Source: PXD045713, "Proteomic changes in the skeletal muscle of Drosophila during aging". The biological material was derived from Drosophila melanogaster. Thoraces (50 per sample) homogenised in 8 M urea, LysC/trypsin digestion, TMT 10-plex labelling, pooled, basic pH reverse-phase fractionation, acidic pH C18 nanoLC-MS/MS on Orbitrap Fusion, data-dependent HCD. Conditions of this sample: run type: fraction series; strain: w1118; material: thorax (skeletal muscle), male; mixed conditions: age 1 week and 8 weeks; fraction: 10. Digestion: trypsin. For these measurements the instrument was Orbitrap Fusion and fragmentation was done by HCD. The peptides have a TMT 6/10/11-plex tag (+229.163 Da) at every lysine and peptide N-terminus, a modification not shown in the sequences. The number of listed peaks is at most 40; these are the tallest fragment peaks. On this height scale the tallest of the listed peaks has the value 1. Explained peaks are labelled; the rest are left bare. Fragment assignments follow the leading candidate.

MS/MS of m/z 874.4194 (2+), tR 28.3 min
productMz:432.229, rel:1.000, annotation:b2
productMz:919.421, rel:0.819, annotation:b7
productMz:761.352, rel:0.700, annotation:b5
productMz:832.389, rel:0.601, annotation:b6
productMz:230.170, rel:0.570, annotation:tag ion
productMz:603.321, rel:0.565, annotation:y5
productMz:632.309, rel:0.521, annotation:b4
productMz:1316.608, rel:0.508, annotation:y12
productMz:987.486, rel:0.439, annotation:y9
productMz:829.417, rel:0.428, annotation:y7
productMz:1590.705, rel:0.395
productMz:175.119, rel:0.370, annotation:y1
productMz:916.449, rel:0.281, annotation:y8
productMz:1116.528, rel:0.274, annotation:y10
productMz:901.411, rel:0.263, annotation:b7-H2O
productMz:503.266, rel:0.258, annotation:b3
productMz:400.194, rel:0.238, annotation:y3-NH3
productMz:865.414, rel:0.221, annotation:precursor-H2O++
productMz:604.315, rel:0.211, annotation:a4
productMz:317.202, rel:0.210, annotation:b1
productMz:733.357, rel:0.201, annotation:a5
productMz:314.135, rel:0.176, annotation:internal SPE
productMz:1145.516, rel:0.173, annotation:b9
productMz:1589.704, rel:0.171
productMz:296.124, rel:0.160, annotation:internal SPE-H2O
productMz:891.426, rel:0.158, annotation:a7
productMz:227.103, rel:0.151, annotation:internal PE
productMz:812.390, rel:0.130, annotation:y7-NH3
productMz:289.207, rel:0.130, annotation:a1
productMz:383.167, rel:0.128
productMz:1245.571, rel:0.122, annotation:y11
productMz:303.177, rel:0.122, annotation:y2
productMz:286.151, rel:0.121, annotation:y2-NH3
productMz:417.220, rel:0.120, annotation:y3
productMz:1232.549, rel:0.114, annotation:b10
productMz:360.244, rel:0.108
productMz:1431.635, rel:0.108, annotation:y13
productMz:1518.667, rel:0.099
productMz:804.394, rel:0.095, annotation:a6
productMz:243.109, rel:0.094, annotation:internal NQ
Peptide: SDAEEASPESVNQR 99%
Modified residues: only the fixed ones; Elemental formula: C67[13C]4H115N20[15N]O30; Precursor error: +1.1 ppm; Intensity explained: 92%; Organism: Drosophila melanogaster